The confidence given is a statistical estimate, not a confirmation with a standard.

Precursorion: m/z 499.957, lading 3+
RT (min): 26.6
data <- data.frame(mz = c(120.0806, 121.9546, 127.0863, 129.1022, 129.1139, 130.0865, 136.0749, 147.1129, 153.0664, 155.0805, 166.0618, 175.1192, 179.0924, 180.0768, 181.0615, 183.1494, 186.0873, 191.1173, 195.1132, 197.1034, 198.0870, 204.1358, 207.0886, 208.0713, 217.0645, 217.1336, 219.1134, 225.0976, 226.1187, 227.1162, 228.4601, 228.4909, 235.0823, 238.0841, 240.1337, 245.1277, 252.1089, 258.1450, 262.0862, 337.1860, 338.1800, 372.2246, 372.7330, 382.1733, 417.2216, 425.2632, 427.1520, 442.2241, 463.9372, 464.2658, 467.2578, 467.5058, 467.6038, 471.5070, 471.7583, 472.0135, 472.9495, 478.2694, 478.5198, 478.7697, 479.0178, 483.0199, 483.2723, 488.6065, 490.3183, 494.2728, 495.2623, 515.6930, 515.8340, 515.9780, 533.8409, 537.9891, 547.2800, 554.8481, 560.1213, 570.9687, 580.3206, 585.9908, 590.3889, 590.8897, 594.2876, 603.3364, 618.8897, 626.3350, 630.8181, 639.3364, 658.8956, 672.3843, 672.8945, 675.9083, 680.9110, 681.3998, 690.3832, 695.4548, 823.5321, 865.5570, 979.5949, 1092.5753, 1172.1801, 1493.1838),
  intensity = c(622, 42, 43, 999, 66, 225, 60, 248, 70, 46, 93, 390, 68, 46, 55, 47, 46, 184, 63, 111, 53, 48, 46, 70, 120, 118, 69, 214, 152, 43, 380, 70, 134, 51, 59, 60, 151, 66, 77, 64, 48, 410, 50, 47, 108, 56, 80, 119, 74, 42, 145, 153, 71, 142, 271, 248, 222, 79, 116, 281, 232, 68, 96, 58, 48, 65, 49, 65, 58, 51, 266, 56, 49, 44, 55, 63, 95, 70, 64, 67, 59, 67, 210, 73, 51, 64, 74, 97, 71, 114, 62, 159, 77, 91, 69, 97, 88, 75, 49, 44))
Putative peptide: M(+15.99)NGLSRPLIKPQK (very strong)
Mods: oxidation on M1 | Chemical formula: C65H116N20O18S | Calculated mass: 1496.8497 Da | Backbone bonds with an ion: 8 of 12 | Species: Homo sapiens | Order taken from the database: P7-K10, P11-Q12
What each peak is: 129.1022 -> y1-H2O; 129.1139 -> imm. R; 130.0865 -> y1-NH3; 147.1129 -> y1; 198.0870 -> b2-CH4SO; 258.1450 -> y2-NH3; 262.0862 -> b2; 372.2246 -> y3; 490.3183 -> y8++; 494.2728 -> parent-NH3+++; 533.8409 -> y9++; 590.3889 -> y10++; 590.8897 -> y10++ 13C; 603.3364 -> b11-H2O++; 618.8897 -> y11++; 675.9083 -> y12++; 823.5321 -> y7

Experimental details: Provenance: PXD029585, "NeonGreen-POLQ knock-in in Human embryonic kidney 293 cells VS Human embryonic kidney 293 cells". Derived from Homo sapiens. Nuclear extracts (5 mg) immunoprecipitated with mNeonGreen-Trap magnetic agarose beads, on-bead trypsin/LysC digestion, C18 StageTip desalting; label-free nanoLC-MS/MS on Orbitrap Exploris 480. Conditions of this sample: strain: HEK-293T; material: nuclear extract; extract: mNeonGreen-Trap immunoprecipitation. The digestion used trypsin. The measurements used Orbitrap Exploris 480 as the mass spectrometer and HCD for fragmentation.